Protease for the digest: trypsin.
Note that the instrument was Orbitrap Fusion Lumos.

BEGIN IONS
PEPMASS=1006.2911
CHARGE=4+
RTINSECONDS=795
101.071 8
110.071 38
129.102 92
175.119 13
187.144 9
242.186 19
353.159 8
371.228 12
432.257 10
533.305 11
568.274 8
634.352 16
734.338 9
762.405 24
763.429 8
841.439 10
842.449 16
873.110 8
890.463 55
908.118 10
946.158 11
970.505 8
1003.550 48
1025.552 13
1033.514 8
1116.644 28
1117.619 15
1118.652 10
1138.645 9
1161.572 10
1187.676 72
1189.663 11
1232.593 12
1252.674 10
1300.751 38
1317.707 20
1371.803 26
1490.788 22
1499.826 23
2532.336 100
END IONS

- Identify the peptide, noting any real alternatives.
  LKENDQILAINHTPLDQNISHQQAIALLQQTTGSLR
Match confidence: 98%
Other candidates: n/a

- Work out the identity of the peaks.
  [(101.071, "immonium Q"), (110.071, "immonium H"), (175.119, "y1"), (242.186, "b2"), (371.228, "b3"), (432.257, "y4"), (533.305, "y5"), (568.274, "internal PLDQN"), (634.352, "y6"), (762.405, "y7"), (841.439, "b7"), (842.449, "b15-NH3++"), (890.463, "y8"), (908.118, "b24+++"), (1003.550, "y9"), (1025.552, "b9"), (1116.644, "y10"), (1138.645, "b10"), (1187.676, "y11"), (1252.674, "b11"), (1300.751, "y12"), (1371.803, "y13"), (1490.788, "b13"), (1499.826, "y14"), (2532.336, "y23")]

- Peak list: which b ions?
  b2, b3, b7, b9, b10, b11, b13 and b24.

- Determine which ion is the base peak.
  At m/z 2532.336: y23, corresponding to the last 23 residues (PLDQNISHQQAIALLQQTTGSLR), charge 1+.

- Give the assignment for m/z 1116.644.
  The peak at m/z 1116.644 is the ion y10, which here means the last 10 residues (LLQQTTGSLR), charge 1+.